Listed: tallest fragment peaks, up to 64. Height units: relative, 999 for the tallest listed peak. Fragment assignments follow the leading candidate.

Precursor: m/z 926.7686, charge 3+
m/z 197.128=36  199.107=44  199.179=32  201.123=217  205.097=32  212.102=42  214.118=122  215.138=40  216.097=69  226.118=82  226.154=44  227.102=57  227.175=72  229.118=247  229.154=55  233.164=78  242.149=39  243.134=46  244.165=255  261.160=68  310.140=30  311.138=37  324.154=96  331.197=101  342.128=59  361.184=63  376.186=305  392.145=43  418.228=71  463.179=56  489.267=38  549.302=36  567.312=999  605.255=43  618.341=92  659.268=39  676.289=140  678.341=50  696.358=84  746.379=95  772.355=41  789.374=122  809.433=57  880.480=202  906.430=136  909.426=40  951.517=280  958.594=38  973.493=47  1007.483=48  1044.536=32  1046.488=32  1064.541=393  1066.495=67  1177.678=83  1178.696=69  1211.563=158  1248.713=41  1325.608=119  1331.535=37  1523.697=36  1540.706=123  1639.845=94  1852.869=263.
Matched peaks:
244.165	y(2) +PK
331.197	y(3) +S
418.228	y(4) +S
618.341	y(6) +SL
906.430	y(8) +C[Carbamidomethyl]Q
1007.483	y(9) +T
1211.563	y(11) +FG
1540.706	y(14) +SQN
229.118	b(2) +DL
376.186	b(3) +F
489.267	b(4) +L
746.379	b(7) +Q[Deamidated]GA
909.426	b(8) +Y
1325.608	b(12)
226.154	y(2)-H2O
1046.488	y(10)-H2O
1523.697	y(14)-NH3
201.123	a(2)
Candidate: DLFLQ[Deamidated]GAYDTISQNFGTC[Carbamidomethyl]QSLSSPK - 95%
Modified residues: deamidation on Q5 and carbamidomethylation on C18
Calculated monoisotopic mass: 2777.2854 Da
Precursor error: -0.5 ppm
Bond coverage: 14 of 24
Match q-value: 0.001
From protein: Dipeptidyl peptidase 2 (Dpp7, Q9ET22)
Location: 239-263
Observed mass: 2777.284 Da

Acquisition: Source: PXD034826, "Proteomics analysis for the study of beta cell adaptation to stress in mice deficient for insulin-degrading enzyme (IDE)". The sample was prepared from Mus musculus. Sample details: strain: NOD; material: pancreatic islets. Digestion enzyme: trypsin. Data acquired on timsTOF. Peaks come from MaxQuant's processed lists, in which most multiply charged fragments are given as 1+.